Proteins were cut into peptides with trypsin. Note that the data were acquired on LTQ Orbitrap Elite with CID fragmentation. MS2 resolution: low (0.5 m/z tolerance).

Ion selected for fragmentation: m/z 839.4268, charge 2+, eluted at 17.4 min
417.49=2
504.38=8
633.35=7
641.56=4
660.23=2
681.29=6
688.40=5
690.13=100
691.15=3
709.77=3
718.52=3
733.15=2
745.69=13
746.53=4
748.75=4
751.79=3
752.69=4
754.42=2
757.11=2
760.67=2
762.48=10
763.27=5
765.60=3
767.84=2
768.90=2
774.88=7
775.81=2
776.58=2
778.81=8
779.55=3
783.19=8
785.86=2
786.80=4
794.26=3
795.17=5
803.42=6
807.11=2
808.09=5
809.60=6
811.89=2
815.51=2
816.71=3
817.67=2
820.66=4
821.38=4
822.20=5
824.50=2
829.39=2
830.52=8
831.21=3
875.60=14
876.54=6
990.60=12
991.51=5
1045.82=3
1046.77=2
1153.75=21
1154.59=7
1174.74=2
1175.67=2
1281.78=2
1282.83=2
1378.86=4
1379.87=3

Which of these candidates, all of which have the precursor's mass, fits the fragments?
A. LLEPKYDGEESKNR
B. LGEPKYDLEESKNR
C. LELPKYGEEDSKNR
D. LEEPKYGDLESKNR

Option B. b and y ions that find a matching peak: 8 for A, 18 for B, 7 for C and 11 for D.

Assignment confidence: near certain
Identified fragments: y(3) = 417.49; y(4) = 504.38; y(5) = 633.35; y(10)++ = 641.56; b(6) = 688.40; y(11)++ = 690.13; y(12)-H2O++ = 745.69; y(6) = 762.48; y(13)++ = 783.19; b(7) = 803.42; p-H2O++ = 830.52; y(7) = 875.60; y(7) 13C = 876.54; y(8) = 990.60; y(8) 13C = 991.51; y(9) = 1153.75; y(9) 13C = 1154.59; b(10) = 1174.74; y(10) = 1281.78; y(10) 13C = 1282.83; y(11) = 1378.86; y(11) 13C = 1379.87